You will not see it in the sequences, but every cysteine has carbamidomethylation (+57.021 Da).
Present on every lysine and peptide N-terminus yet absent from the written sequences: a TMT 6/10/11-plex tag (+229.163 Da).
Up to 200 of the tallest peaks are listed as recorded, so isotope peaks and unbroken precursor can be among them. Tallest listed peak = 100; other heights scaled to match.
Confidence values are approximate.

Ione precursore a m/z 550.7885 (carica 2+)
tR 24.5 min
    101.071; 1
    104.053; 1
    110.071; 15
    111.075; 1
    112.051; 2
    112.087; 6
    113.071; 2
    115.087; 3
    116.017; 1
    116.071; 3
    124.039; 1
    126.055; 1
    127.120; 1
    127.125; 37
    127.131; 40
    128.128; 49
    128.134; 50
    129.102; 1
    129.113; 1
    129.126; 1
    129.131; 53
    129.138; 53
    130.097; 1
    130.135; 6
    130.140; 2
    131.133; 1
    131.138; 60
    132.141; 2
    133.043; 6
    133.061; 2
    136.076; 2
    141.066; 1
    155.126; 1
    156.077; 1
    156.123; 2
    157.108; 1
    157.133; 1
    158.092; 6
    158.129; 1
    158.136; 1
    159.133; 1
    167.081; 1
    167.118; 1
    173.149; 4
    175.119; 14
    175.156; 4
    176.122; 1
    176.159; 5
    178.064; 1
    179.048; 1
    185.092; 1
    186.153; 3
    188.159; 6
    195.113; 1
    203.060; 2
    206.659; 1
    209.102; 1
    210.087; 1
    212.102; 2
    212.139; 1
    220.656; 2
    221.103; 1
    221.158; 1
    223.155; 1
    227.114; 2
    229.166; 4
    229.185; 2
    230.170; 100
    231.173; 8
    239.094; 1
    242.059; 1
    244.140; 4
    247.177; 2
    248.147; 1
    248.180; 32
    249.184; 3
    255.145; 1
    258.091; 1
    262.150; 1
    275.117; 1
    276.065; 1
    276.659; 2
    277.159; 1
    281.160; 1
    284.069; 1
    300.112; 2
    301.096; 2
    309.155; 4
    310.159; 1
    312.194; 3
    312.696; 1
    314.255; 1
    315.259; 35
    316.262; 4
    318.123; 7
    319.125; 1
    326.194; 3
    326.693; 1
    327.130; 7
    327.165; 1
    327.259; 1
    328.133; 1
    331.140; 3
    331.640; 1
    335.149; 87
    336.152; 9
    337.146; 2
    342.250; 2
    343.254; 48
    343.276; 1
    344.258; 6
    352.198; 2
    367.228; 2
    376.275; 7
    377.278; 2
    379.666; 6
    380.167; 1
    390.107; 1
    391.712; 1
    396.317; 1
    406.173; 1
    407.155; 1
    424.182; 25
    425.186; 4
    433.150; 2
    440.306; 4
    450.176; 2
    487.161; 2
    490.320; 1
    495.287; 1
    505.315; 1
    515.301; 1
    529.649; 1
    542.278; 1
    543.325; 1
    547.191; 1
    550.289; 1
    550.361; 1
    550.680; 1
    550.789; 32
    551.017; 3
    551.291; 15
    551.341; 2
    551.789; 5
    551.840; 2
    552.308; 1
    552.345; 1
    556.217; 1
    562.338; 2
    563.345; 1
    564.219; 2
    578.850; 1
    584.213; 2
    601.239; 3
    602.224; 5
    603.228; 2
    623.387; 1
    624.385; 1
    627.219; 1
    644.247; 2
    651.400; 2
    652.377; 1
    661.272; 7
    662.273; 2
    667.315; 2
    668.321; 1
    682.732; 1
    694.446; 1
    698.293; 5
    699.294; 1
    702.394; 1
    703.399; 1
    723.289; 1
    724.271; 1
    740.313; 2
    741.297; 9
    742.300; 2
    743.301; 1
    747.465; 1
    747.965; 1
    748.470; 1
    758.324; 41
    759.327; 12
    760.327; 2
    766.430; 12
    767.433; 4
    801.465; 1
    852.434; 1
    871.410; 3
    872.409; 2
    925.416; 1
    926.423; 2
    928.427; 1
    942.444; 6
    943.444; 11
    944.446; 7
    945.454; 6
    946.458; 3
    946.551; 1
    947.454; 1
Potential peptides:
1. LPPNDCR 0.99
Modified residues: only the fixed ones; Molecular formula: C43[13C]4H78N13[15N]O14S; Mass error: -2.1 ppm; Residues the ladder does not order: none
What each peak is: imm R-NH3 = 112.087 | reporter ion = 127.120 | reporter ion = 127.125 | reporter ion = 127.131 | reporter ion = 128.128 | reporter ion = 128.134 | imm R = 129.113 | reporter ion = 129.126 | reporter ion = 129.131 | reporter ion = 129.138 | reporter ion = 130.135 | reporter ion = 130.140 | reporter ion = 131.133 | reporter ion = 131.138 | reporter ion 13C = 132.141 | imm C(cam) = 133.043 | y1-H2O = 157.108 | y1-NH3 = 158.092 | PP-CO internal = 167.118 | y1 = 175.119 | y1 13C = 176.122 | PP internal = 195.113 | PN internal = 212.102 | intact tag = 230.170 | intact tag 13C = 231.173 | DC internal = 276.065 | PPN internal = 309.155 | PPN internal 13C = 310.159 | a1 = 315.259 | a1 13C = 316.262 | y2-NH3 = 318.123 | y2-NH3 13C = 319.125 | PND internal = 327.130 | PND internal 13C = 328.133 | y5++ = 331.140 | y5++ 13C = 331.640 | y2 = 335.149 | y2 13C = 336.152 | b1 = 343.254 | b1 13C = 344.258 | y6++ = 379.666 | y6++ 13C = 380.167 | NDC internal = 390.107 | PPND internal = 424.182 | PPND internal 13C = 425.186 | y3-NH3 = 433.150 | b2 = 440.306 | y3 = 450.176 | PNDC internal = 487.161 | p-NH3++ = 542.278 | y4-NH3 = 547.191 | p++ = 550.789 | p++ 13C = 551.291 | p++ 13C2 = 551.789 | y4 = 564.219 | PPNDC internal = 584.213 | y5-NH3 = 644.247 | b4 = 651.400 | y5 = 661.272 | y5 13C = 662.273 | y6-H2O = 740.313 | y6-NH3 = 741.297 | y6-NH3 13C = 742.300 | y6-NH3 13C2 = 743.301 | y6 = 758.324 | y6 13C = 759.327 | y6 13C2 = 760.327 | b5 = 766.430 | b5 13C = 767.433

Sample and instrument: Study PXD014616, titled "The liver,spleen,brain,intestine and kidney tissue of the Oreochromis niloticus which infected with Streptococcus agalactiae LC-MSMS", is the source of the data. Sample organism: Oreochromis niloticus niloticus. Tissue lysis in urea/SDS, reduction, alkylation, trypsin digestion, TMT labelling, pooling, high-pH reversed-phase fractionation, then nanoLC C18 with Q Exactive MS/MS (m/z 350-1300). Sample conditions: fraction: 10. The protease used was trypsin. How were the spectra acquired? On Q Exactive, using HCD.